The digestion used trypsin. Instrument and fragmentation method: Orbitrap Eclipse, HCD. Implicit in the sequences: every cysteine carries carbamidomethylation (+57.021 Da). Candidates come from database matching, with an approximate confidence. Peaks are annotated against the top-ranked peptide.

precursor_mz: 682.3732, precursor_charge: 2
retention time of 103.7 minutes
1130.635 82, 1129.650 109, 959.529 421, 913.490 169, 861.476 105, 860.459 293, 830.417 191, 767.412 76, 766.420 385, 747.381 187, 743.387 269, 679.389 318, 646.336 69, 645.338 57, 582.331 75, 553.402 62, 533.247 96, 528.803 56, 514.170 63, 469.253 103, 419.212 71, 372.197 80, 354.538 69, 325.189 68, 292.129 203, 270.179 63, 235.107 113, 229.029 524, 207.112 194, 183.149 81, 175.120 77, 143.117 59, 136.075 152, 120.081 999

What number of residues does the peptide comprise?
12 amino acid residues.

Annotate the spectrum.
175.120: y(1) | 747.381: y(6) | 860.459: y(7) | 959.529: y(8) | 1129.650: y(10) | 235.107: b(2) | 292.129: b(3) | 207.112: a(2) | 270.179: int. GIV | 120.081: imm. F

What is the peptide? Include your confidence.
1) SFGIVLCEIIGR (99%)

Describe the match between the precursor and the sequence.
Error in ppm: -0.8 (calculated m/z 682.3738).